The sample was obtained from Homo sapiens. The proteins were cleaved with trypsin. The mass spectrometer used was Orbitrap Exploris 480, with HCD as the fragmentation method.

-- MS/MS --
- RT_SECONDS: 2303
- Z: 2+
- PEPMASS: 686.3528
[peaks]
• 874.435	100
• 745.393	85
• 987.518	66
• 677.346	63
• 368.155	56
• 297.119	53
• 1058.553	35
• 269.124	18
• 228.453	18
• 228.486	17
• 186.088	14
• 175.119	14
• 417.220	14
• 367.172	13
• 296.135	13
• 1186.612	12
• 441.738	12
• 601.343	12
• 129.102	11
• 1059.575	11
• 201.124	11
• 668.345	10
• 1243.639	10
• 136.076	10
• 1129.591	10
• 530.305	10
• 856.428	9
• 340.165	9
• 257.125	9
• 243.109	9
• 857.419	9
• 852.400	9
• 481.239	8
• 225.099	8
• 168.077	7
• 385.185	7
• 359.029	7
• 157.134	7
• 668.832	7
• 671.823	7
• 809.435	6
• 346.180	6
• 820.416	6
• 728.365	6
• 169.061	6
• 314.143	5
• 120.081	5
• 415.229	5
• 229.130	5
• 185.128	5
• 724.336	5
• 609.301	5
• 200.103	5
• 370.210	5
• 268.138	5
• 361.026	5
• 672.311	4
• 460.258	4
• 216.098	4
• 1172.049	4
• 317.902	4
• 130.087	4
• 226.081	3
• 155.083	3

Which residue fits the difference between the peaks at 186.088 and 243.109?
With a residue mass of 57.021, glycine (G) matches the gap of 57.021.

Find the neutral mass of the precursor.
The expression (m/z − 1.00728) × 2 evaluates to 1370.691 Da.

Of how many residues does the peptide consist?
Residue count: 15.

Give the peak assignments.
157.134	internal AL-CO
168.077	b2-H2O
169.061	b2-NH3
175.119	y1
185.128	internal AL
186.088	b2
200.103	internal GAA
216.098	internal GSA
225.099	b3-H2O
226.081	b3-NH3
243.109	b3
257.125	internal GGAA
296.135	b4-H2O
297.119	b4-NH3
314.143	b4
346.180	y3
367.172	b5-H2O
368.155	b5-NH3
370.210	internal ALAN
385.185	b5
417.220	y4
481.239	b6-NH3
530.305	y5
601.343	y6
609.301	b7-H2O
677.346	precursor-H2O^2+
728.365	y8-NH3
745.393	y8
856.428	y9-H2O
857.419	y9-NH3
874.435	y9
987.518	y10
1058.553	y11
1129.591	y12
1186.612	y13
1243.639	y14

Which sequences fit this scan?
QGGAALEGSALANGR
Assignment confidence: 99%

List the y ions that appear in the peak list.
y1, y3, y4, y5, y6, y8, y9, y10, y11, y12, y13 and y14.